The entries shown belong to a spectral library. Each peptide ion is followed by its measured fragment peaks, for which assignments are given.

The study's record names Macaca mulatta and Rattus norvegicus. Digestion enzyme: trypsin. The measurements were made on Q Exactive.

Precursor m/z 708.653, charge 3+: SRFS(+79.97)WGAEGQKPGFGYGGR
155.081; 4 [internal PG]
175.119; 4 [y1]
177.102; 4 [internal GF-CO]
185.092; 2
186.087; 2 [internal GQ]
195.113; 2
199.071; 2
205.097; 2 [internal GF]
239.150; 2
240.133; 12
244.140; 2 [b2]
262.118; 4 [internal GFG]
281.112; 31
297.155; 5
387.186; 2
405.697; 7 [y8^2+]
452.212; 2 [b8-H3PO4^2+]
460.229; 6 [b4-H3PO4]
469.749; 3 [y9^2+]
509.246; 6 [y5]
585.251; 4
613.686; 4
629.209; 2
638.213; 3
646.310; 8 [b5-H3PO4]
656.319; 4 [y6]
657.319; 4 [b12-H3PO4^2+]
657.726; 4
666.728; 4
675.992; 9 [precursor-H3PO4^3+]
682.331; 2 [y14-NH3^2+]
687.210; 2
691.342; 2
703.327; 6 [b6-H3PO4]
713.335; 12 [y7]
714.323; 4
715.718; 5
760.263; 2
766.249; 2
768.775; 5
774.363; 8 [b7-H3PO4]
775.380; 2
792.372; 2
794.367; 2
810.387; 100 [y8]
812.259; 2
872.350; 5 [b7]
875.417; 2
903.407; 12 [b8-H3PO4]
905.407; 2
938.486; 7 [y9]
960.431; 8 [b9-H3PO4]
996.320; 2
1001.389; 2 [b8]
1060.499; 8
1068.501; 4
1088.489; 17 [b10-H3PO4]
1111.338; 2
1128.386; 2
1186.466; 6 [b10]
1216.580; 4 [b11-H3PO4]
1226.368; 2
1324.353; 2
1430.435; 4
How sure: probable, 90%
Not ruled out: S(+79.97)RFSWGAEGQKPGFGYGGR (unlikely, 5%)